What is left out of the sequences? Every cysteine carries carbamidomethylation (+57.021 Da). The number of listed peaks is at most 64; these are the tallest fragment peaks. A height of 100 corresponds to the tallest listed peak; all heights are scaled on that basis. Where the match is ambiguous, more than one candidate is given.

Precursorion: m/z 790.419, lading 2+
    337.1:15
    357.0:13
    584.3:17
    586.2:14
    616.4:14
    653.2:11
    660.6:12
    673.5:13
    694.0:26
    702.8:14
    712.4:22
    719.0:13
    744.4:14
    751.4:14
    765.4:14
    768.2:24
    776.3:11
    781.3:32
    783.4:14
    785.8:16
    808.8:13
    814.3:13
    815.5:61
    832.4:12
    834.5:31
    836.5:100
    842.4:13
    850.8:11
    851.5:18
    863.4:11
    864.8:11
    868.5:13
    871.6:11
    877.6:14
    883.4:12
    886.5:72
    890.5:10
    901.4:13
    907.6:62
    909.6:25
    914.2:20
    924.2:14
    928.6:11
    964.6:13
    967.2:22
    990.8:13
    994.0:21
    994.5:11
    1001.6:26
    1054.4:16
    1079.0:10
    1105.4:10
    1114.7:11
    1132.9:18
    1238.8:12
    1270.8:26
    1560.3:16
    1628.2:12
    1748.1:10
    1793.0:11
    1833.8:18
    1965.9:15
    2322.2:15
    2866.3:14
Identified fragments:
m/z 586.2: y4
m/z 673.5: y5 +S
m/z 744.4: y6 +A
m/z 815.5: y7 +A
m/z 886.5: y8 +A
m/z 1001.6: y9 +D
m/z 1114.7: y10 +L
m/z 765.4: b8
m/z 836.5: b9 +A
m/z 907.6: b10 +A
m/z 994.5: b11 +S
m/z 1270.8: b13 +EF
m/z 868.5: y8-H2O
m/z 890.5: b10-NH3
m/z 781.3: prec-H2O²⁺
Rank 1: [Gln->pyro-Glu]-QIGLALDAAASEFYK
Estimated confidence: 0.99
Modifications: cyclisation to pyroglutamate on the N-terminus
Chemical formula: C73H110N16O23
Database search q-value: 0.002
Protein match: Enolase (eno, A0A975GL54)
Protein positions: 236-250
Species: Desulfonema magnum
Observed mass: 1578.823 Da
Order taken from the database: Q1-A5, E12-F13, Y14-K15

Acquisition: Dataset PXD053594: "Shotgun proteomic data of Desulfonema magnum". The sample was obtained from Desulfonema magnum str. Montpellier. The sample: material: cells; medium: phenylacetate; extract: whole-cell lysate, in-solution tryptic digest (shotgun). The protein sample was treated with trypsin for digestion. These spectra were measured on Bruker Daltonics amaZon series. Fragments were measured at unit resolution, so match them within 0.5 m/z.